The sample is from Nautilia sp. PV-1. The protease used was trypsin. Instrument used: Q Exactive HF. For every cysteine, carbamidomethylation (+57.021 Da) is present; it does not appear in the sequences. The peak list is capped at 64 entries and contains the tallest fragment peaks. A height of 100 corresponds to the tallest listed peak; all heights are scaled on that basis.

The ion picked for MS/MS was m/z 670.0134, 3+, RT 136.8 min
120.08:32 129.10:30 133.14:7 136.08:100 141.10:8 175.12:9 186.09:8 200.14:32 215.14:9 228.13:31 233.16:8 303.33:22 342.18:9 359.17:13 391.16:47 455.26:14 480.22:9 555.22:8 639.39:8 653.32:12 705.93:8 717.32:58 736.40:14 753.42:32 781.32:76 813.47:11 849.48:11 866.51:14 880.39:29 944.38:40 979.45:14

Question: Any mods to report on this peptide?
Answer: Yes, the peptide has oxidation on M15 and oxidation on M16.

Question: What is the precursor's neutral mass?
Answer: From (m/z − 1.00728) × 3 we get 2007.018 Da.

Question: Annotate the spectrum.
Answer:
  555.22 y4
  781.32 y6
  391.16 y6 2+
  944.38 y7
  228.13 b2
  342.18 b3
  455.26 b4
  639.39 b6
  753.42 b7
  866.51 b8
  129.10 y1-H2O
  717.32 y6-CH4SO
  359.17 y6-CH4SO 2+
  880.39 y7-CH4SO
  979.45 y8-CH4SO
  736.40 b7-NH3
  849.48 b8-NH3
  200.14 a2
  186.09 int. AN
  136.08 imm. Y

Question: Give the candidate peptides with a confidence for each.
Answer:
1. LNNIIANLVVYPENM[+15.9949]M[+15.9949]K 99%

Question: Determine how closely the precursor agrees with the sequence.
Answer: The theoretical m/z is 670.0129, which gives an error of +0.7 ppm.